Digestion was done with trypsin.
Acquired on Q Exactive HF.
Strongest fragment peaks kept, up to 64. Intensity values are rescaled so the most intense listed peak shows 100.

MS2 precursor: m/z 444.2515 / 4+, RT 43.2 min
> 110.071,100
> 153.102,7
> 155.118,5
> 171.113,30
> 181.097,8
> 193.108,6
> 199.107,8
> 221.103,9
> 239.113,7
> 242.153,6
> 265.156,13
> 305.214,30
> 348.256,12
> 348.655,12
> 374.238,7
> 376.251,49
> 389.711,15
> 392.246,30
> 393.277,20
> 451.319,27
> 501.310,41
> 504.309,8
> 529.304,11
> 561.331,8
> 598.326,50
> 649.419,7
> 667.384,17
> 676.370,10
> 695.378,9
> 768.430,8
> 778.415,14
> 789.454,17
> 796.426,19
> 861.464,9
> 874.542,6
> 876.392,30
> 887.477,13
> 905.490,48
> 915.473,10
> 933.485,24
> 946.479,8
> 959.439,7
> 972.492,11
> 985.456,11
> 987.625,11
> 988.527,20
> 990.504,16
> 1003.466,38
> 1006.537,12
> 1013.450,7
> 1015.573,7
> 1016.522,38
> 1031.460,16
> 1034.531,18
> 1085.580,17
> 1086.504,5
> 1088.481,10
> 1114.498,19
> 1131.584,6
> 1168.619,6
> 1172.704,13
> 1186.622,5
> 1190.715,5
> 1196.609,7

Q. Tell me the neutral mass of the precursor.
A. By the relation M = (m/z − 1.00728) × 4, M is 1772.977 Da.

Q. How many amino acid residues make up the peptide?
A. The peptide has 10 residues.

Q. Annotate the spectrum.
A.
451.319	y1
649.419	y3
376.251	b1
504.309	b2
561.331	b3
874.542	y5-H3PO4
987.625	y6-H3PO4
598.326	y7-H2O++
1172.704	y8-H3PO4
348.256	a1
305.214	cleaved tag

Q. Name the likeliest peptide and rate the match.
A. [TMTpro]-AQGQIRS[Phospho]PTK[TMTpro] (95%)

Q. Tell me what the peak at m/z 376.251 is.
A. The ion observed at m/z 376.251 is b1. It represents the first residue (A), charge 1+.

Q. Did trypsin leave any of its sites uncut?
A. 1, on the C-terminal side of R6.